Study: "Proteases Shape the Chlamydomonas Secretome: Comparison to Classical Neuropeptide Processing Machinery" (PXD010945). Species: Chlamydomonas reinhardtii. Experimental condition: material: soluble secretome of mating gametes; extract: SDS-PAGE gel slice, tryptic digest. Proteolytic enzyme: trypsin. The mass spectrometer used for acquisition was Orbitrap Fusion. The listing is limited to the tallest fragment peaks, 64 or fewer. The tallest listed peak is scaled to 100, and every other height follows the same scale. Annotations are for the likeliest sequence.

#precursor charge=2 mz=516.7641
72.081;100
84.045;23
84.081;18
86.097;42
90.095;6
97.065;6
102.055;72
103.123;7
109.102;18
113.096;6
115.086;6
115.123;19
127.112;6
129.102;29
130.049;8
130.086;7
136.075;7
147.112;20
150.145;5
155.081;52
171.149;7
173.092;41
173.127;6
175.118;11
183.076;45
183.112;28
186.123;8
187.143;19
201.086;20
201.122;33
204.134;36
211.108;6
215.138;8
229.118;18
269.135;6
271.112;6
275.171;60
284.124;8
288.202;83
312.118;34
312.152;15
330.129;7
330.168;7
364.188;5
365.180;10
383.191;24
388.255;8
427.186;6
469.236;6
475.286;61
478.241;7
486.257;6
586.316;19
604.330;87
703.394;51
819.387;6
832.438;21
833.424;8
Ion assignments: 72.08 [imm(V)] | 84.05 [imm(E-H2O)] | 84.08 [imm(K-NH3)] | 86.10 [imm(L/I)] | 102.06 [a1] | 129.10 [y1-H2O] | 130.09 [y1-NH3] | 147.11 [y1] | 173.09 [a2] | 173.13 [internal SL-CO] | 183.08 [b2-H2O] | 183.11 [internal SL-H2O] | 186.12 [y2-H2O] | 201.09 [b2] | 201.12 [internal SL] | 204.13 [y2] | 211.11 [internal EV-H2O] | 229.12 [internal EV] | 275.17 [y3] | 312.12 [b3-H2O] | 312.15 [internal ESL-H2O] | 330.13 [b3] | 330.17 [internal ESL] | 388.26 [y4] | 475.29 [y5] | 586.32 [y6-H2O] | 604.33 [y6] | 703.39 [y7] | 832.44 [y8]
Leading candidate: EAEVESLAGK
Posterior probability: 0.99
PTMs: none
Intensity explained: 71%
Cleavages seen: 8 of 9
Protein match: Thioredoxin domain-containing protein (CHLRE_02g142351v5, A0A2K3E434)
Species: Chlamydomonas reinhardtii
Precursor neutral mass: 1031.514 Da
Stretches of unproven order: E1-A2